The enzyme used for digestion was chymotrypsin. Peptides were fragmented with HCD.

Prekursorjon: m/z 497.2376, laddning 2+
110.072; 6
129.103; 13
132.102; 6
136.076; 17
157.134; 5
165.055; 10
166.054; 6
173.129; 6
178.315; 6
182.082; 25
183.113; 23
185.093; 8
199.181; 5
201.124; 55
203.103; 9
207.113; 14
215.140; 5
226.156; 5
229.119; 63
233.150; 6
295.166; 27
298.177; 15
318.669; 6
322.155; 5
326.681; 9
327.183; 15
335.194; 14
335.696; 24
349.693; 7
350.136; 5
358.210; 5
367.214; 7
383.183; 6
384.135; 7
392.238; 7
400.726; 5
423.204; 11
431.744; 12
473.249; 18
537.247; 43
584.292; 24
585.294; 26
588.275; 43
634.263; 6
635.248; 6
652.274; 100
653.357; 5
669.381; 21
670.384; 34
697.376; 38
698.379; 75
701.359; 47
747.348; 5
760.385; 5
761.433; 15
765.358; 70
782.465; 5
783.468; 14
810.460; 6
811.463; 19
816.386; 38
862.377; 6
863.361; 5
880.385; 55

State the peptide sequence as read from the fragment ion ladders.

The precursor appears at m/z 497.2376 with charge 2+; its neutral mass is 992.461 Da.

y series (read from the C-terminus; start 19.018, water plus a proton):
y1 166.054: +147.036 = M(+15.99)
y2 322.155: +156.101 = R
y3 423.204: +101.049 = T
y4 537.247: +114.043 = N
y5 652.274: +115.027 = D
y6 765.358: +113.084 = L/I
y7 880.385: +115.027 = D
Subtract the last y ion from the whole peptide (MH+): 113.08 = L/I

The spectrum is assigned to LDIDNTRM[Oxidation], calculated mass 992.460 Da. The masses do not tell L from I, so that choice is not read from the ladders.

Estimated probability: 99%
Ion assignments: y1 = 166.05 | y2 = 322.16 | y3 = 423.20 | y4 = 537.25 | y5 = 652.27 | y6 = 765.36 | y6++ = 383.18 | y7 = 880.39 | b2 = 229.12 | y4-CH4SO = 473.25 | y5-CH4SO = 588.28 | y5-H2O = 634.26 | y5-NH3 = 635.25 | y6-CH4SO = 701.36 | y6-H2O = 747.35 | y7-CH4SO = 816.39 | y7-H2O = 862.38 | y7-NH3 = 863.36 | a2 = 201.12